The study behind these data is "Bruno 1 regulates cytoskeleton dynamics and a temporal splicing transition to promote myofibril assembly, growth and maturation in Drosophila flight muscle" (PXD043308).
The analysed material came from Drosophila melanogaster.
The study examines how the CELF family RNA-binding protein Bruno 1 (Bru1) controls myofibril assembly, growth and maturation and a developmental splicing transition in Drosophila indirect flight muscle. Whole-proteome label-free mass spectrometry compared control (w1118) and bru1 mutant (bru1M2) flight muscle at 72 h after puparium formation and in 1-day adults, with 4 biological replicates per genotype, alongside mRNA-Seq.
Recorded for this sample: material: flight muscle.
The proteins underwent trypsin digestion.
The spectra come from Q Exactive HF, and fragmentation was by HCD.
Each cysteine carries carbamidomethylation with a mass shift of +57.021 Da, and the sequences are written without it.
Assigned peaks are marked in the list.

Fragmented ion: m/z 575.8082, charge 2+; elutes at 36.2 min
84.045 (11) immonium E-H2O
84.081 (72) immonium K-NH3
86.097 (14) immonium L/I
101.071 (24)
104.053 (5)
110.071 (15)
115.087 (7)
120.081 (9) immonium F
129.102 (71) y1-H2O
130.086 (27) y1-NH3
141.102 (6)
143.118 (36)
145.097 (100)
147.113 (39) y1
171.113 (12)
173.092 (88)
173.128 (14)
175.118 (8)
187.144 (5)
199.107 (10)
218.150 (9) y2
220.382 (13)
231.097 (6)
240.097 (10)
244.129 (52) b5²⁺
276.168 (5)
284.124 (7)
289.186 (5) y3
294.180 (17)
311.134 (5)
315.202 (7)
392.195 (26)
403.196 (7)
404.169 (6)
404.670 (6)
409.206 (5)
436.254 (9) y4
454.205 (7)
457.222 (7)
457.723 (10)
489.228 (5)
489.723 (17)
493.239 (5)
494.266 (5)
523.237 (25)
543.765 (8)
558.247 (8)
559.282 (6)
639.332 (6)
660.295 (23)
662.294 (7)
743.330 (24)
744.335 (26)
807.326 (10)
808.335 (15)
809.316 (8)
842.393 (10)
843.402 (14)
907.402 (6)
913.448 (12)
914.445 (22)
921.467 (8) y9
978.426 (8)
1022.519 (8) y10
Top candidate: KTGEADIFAAK, almost certain
Formula: C51H83N13O17 | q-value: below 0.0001 | Source protein: Large ribosomal subunit protein eL6 (RpL6, Q9V9W3) | Residues: 197-207 | Neutral mass: 1149.602 Da | Residues the ladder does not order: G3-A5, D6-I7